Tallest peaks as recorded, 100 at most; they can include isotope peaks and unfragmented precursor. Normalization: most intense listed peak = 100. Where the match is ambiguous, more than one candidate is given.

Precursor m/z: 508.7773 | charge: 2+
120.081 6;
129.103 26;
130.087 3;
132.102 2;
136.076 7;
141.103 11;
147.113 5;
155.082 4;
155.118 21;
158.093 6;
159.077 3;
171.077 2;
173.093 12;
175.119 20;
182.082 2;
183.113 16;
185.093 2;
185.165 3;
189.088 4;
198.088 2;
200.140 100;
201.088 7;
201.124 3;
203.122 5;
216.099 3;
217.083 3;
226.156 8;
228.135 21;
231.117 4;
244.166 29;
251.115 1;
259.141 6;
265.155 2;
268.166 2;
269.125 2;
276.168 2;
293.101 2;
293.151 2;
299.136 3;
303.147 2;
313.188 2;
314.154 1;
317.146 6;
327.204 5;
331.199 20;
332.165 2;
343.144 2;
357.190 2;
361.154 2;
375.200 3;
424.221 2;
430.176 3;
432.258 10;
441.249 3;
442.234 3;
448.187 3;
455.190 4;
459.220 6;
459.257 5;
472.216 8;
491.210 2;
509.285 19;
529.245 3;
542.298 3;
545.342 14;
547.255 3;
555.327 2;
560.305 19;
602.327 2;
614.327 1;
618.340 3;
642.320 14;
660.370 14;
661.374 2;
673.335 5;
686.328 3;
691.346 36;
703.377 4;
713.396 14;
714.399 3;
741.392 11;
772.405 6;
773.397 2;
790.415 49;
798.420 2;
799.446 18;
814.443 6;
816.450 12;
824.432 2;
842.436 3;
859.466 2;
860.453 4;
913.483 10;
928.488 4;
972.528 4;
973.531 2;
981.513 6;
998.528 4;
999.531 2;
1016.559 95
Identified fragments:
mz,ion
158.093,y1-NH3
173.093,a2
175.119,y1
201.088,b2
259.141,y2-NH3
276.168,y2
293.151,b5(2+)
357.190,b3
432.258,y4
455.190,b4-NH3
472.216,b4
545.342,y5
614.327,a6
642.320,b6
660.370,y6
661.374,y6 iso1
713.396,a7
714.399,a7 iso1
741.392,b7
799.446,y7-NH3
814.443,a8
824.432,b8-H2O
842.436,b8
928.488,y8-NH3
Potential peptides:
* AERDLGVTR [very high, 99%]
Formula: C41H73N15O15
Calculated mass: 1015.5411 Da
Precursor error: -1.0 ppm
Backbone bonds with an ion: 7 of 8

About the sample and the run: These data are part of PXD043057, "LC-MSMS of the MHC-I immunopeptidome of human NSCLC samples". Derived from Homo sapiens. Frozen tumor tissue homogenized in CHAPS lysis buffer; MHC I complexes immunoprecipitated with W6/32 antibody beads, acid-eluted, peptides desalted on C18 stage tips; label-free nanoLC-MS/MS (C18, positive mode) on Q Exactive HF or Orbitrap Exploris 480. Sample conditions: material: lung tumor tissue; clinical group: non-small cell lung carcinoma; extract: MHC class I immunoprecipitation (W6/32), eluted peptides. Data were acquired on peptides that had not been treated with a protease.